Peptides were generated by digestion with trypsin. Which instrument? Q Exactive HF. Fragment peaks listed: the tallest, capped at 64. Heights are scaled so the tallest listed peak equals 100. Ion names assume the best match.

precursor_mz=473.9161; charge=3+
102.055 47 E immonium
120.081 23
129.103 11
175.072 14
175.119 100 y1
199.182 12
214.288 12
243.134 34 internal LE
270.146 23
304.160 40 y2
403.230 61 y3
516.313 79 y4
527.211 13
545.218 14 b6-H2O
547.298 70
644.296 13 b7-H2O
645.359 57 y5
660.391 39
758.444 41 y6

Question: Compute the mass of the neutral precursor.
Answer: M = (m/z − 1.00728) × 3 = 1418.726 Da.

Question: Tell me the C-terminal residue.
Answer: It is arginine (R).

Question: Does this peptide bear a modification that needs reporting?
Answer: Negative.

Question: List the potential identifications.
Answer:
1. SGTTSEVLELVER [confident]

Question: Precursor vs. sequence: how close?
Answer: Theoretical m/z 473.9157; mass error +0.8 ppm.

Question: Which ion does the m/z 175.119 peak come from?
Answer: The ion at m/z 175.119 is y1, corresponding to the last residue (R), charge 1+.